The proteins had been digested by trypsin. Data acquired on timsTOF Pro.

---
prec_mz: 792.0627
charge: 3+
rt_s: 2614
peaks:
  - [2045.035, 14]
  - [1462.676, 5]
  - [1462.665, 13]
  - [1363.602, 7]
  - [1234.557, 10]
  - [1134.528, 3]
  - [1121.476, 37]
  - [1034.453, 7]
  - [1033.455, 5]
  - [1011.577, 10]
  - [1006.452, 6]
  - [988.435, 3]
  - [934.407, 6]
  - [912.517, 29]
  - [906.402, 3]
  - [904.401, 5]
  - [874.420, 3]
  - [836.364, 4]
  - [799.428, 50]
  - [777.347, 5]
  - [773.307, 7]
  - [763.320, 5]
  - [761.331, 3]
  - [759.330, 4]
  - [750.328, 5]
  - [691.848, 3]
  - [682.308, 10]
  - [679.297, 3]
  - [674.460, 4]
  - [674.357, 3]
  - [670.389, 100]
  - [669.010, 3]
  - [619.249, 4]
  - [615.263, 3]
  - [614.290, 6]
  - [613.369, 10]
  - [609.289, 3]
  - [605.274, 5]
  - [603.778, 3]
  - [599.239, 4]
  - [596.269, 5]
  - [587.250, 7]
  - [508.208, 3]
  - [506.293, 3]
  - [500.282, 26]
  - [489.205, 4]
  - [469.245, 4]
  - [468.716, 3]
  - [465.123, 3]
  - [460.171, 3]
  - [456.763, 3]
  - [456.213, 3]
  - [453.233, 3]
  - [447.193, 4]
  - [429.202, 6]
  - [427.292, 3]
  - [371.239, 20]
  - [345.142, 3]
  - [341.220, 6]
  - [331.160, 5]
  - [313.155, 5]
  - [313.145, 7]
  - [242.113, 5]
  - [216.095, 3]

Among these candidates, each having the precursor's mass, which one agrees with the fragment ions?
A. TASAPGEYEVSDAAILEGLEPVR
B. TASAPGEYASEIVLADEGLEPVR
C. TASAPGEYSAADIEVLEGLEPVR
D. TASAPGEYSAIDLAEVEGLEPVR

Answer: C (TASAPGEYSAADIEVLEGLEPVR).

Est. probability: 99%
What each peak is: y3 (371.239), y4 (500.282), y5 (613.369), y6 (670.389), y7 (799.428), y8 (912.517), y8^2 (456.763), y9 (1011.577), y9^2 (506.293), b4 (331.160), b7 (614.290), b8 (777.347), b11 (1006.452), b12 (1121.476), b13 (1234.557), b14 (1363.602), b15 (1462.665), b3-H2O (242.113), b4-H2O (313.155), b7-H2O (596.269), b8-H2O (759.330), b11-H2O (988.435), int(SAAD) (345.142)